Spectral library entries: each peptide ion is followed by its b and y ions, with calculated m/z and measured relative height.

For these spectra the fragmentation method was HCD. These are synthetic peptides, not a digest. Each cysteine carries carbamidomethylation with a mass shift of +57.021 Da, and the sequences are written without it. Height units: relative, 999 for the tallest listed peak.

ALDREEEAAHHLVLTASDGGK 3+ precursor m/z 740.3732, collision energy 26
147.113 205 y1
261.156 410 y3
549.301 842 y11++
561.762 346 b10++
617.831 156 y12++
630.292 999 b11++
635.299 207 y7
686.834 747 b12++
688.868 125 y14++
736.368 714 b13++
748.384 448 y8
753.389 152 y15++
792.910 192 b14++
847.452 752 y9
960.536 754 y10
979.982 474 b18++
985.458 271 b9
1008.493 235 b19++
1097.595 286 y11
1122.517 750 b10

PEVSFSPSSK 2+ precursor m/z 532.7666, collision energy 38
147.113 184 y1
227.103 999 b2
234.145 202 y2
321.177 117 y3
326.171 128 b3
413.203 57 b4
418.230 939 y4
505.262 332 y5
560.271 14 b5
647.304 37 b6
652.330 150 y6
739.362 390 y7
838.430 398 y8
967.473 183 y9

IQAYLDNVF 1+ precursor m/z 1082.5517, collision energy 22
242.150 28 b2
313.187 57 b3
379.198 4 y3
476.250 146 b4
494.225 9 y4
589.334 135 b5
607.309 70 y5
704.361 155 b6
770.372 84 y6
818.404 158 b7
841.409 78 y7
917.473 999 b8
969.468 10 y8

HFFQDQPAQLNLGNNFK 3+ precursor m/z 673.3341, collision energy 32
147.113 26 y1
280.634 44 b4++
285.135 239 b2
294.181 67 y2
338.148 138 b5++
402.177 110 b6++
408.224 57 y3
432.203 177 b3
450.704 60 b7++
486.222 43 b8++
522.267 59 y4
524.283 18 y9++
560.262 224 b4
579.289 490 y5
606.793 21 b10++
608.328 72 y11++
675.289 285 b5
692.373 225 y6
803.347 999 b6
806.416 416 y7
919.500 302 y8
971.437 199 b8
1047.558 222 y9
1099.496 140 b9
1118.595 55 y10
1212.580 14 b10
1215.648 88 y11

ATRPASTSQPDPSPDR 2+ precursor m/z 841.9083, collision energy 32
175.119 119 y1
329.193 57 b3
387.199 22 y3
571.283 999 y5
677.815 26 y13++
783.363 29 y7
900.453 31 b9
1112.533 916 b11
1296.618 18 b13
1354.623 77 y13
1508.698 40 b15

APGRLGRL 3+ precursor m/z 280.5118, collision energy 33
132.102 63 y1
307.708 30 y5++
336.219 999 y6++
345.224 455 y3
384.746 270 y7++
458.309 318 y4
495.304 21 b5

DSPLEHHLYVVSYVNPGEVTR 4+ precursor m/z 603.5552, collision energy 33
175.119 91 y1
203.066 33 b2
276.167 74 y2
329.680 737 y6++
375.235 129 y3
386.701 28 y7++
465.227 58 b8++
504.278 170 y4
546.759 288 b9++
561.299 464 y5
596.293 441 b10++
645.828 285 b11++
658.352 999 y6
660.351 66 y12++
679.305 16 b6
689.344 336 b12++
770.875 79 b13++
772.395 183 y7
798.425 18 y14++
816.363 31 b7
820.409 41 b14++
929.448 56 b8
1092.511 62 b9
1191.579 61 b10
1290.648 35 b11
1377.680 22 b12

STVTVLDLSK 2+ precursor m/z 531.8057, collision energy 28
147.113 73 y1
189.087 379 b2
234.145 58 y2
288.155 70 b3
347.229 64 y3
389.203 98 b4
437.766 135 y8++
462.256 154 y4
488.271 19 b5
575.340 352 y5
674.408 378 y6
775.456 999 y7
874.524 536 y8

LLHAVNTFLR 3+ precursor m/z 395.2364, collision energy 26
144.605 8 y2++
175.119 292 y1
218.139 83 y3++
227.175 44 b2
267.674 10 b5++
268.663 55 y4++
288.203 999 y2
324.695 58 b6++
364.234 215 b3
375.219 36 y6++
435.271 991 y3
448.753 7 b8++
479.267 68 y8++
534.340 236 b5
535.809 38 y9++
536.319 383 y4
648.383 178 b6
650.362 155 y5
749.430 117 y6
820.468 56 y7